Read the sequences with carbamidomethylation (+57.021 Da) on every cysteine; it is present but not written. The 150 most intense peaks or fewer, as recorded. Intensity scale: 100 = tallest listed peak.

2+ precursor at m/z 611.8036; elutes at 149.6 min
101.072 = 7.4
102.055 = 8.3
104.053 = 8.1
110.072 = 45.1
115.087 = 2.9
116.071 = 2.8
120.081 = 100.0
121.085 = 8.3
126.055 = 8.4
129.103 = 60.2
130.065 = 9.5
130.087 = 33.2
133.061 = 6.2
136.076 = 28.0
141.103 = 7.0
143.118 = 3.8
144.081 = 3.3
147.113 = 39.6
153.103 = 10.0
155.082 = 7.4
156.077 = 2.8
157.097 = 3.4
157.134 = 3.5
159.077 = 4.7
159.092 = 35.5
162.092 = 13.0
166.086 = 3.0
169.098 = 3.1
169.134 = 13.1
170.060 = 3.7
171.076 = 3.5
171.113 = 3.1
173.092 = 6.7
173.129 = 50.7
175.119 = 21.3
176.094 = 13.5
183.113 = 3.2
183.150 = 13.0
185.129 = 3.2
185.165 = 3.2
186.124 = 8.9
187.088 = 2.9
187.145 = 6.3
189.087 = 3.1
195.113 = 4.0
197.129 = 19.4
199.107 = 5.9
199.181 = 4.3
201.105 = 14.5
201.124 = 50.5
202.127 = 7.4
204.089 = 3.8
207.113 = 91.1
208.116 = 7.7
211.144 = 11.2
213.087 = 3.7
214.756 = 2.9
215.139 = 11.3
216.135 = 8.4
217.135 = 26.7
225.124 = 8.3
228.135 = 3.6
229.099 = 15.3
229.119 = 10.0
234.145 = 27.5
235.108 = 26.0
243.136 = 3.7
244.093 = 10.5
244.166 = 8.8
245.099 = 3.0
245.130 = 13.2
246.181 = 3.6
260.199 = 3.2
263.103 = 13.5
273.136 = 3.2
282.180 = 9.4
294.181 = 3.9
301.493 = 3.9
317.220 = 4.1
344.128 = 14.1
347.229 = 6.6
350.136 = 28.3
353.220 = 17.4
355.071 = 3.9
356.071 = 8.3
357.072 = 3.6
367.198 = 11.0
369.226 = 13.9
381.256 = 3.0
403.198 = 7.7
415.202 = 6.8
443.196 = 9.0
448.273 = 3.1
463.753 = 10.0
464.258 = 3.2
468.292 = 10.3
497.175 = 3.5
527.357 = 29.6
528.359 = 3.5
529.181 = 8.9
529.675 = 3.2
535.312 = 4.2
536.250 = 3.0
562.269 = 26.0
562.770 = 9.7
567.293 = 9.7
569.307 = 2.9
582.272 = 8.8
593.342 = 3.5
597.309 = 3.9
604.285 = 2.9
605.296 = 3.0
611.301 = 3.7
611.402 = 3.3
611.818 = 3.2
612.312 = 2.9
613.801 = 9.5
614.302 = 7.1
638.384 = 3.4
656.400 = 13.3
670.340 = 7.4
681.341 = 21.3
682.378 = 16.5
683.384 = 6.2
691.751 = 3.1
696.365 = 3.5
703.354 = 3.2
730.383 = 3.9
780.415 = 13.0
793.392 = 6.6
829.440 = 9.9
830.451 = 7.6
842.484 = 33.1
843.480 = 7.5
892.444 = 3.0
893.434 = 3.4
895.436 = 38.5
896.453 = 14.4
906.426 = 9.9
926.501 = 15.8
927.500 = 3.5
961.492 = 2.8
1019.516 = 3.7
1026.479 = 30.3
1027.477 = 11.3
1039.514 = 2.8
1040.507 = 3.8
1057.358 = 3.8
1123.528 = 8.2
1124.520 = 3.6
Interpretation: VPMDVVEFMR (99%)
Mods: none | Calculated monoisotopic mass: 1221.5886 Da | Precursor error: +3.3 ppm | Share of listed intensity explained: 22% | Cleavages seen: 7 of 9 | From protein: Large ribosomal subunit protein bL9m (LOC121107538, A0A8V1AGX4) | Protein positions: 209-218 | Taxon: Gallus gallus | Precursor neutral mass: 1221.593 Da
Ion assignments:
| m/z | ion |
|---|---|
| 102.055 | imm(E) |
| 104.053 | imm(M) |
| 120.081 | imm(F) |
| 121.085 | imm(F) isotope |
| 169.134 | a2 |
| 175.119 | y1 |
| 197.129 | b2 |
| 344.128 | int. PMD |
| 415.202 | a4 |
| 443.196 | b4 |
| 562.269 | y9++ |
| 562.770 | y9++ isotope |
| 582.272 | y4 |
| 681.341 | y5 |
| 780.415 | y6 |
| 895.436 | y7 |
| 1026.479 | y8 |
| 1027.477 | y8 isotope |
| 1123.528 | y9 |

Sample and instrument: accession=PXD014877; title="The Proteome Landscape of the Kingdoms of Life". Sample conditions: organism: Gallus gallus; fraction: high-pH fraction 7. Digestion protease: trypsin. The instrument in this experiment was Q Exactive; ions were fragmented by HCD.